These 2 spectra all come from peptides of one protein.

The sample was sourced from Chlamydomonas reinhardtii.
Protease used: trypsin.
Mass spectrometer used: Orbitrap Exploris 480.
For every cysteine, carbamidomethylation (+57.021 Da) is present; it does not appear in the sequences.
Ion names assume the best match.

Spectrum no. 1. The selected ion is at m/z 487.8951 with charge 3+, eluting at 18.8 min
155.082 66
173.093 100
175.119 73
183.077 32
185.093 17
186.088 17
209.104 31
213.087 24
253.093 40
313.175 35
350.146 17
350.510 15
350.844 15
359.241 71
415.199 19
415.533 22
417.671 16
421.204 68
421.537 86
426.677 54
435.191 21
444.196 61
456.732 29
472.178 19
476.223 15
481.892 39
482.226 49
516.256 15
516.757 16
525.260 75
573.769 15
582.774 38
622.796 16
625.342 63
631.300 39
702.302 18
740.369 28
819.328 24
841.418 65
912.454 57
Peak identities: 173.093 a2 | 421.537 y11+++ isotope | 525.260 y9++ | 175.119 y1 | 359.241 y3 | 421.204 y11+++ | 841.418 y7 | 625.342 y5 | 912.454 y8 | 482.226 p-H2O+++ isotope | 253.093 internal-DH | 631.300 y11++ | 481.892 p-H2O+++ | 582.774 y10++ | 313.175 y5++ | 183.077 b2-H2O | 209.104 internal-HA | 456.732 y8++ | 740.369 y6 | 819.328 b8-H2O | 213.087 internal-PD | 350.146 internal-PDH | 185.093 internal-PD-CO | 516.757 y9-H2O++ isotope | 573.769 y10-H2O++ | 516.256 y9-H2O++
Assignment: EAPDHATDHEALR [almost certain]

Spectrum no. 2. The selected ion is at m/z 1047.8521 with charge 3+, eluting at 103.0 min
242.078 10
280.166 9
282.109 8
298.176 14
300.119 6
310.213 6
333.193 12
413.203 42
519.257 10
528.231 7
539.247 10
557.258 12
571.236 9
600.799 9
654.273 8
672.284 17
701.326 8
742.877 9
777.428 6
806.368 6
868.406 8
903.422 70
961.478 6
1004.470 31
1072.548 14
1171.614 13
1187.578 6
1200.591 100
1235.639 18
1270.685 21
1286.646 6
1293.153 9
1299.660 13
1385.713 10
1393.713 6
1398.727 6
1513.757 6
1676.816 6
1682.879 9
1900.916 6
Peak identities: 1200.591 y11 | 903.422 y8 | 413.203 internal-DPSL | 1004.470 y9 | 1235.639 y22++ | 672.284 b7 | 298.176 internal-PSL | 1299.660 y12 | 557.258 b6 | 333.193 y2 | 539.247 b6-H2O | 519.257 y4 | 242.078 b3-H2O | 571.236 internal-PGTEGE | 280.166 internal-PSL-H2O | 600.799 y11++ | 1293.153 y23++ | 654.273 b7-H2O | 282.109 internal-SDP-H2O | 868.406 b9 | 1513.757 y14 | 1900.916 y17 | 1676.816 y15 | 1398.727 y13 | 300.119 internal-SDP | 310.213 internal-PVL | 806.368 y7
Assignment: GSDPSLDPVLFISHYDVVPVTPGTEGEWK [almost certain]

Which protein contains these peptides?
Peptidase M20 dimerisation domain-containing protein (CHLRE_12g508500v5, A8IKB4).

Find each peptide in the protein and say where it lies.
EAPDHATDHEALR (67-79), GSDPSLDPVLFISHYDVVPVTPGTEGEWK (114-142).

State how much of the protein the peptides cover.
A total of 42 of 537 residues (8%).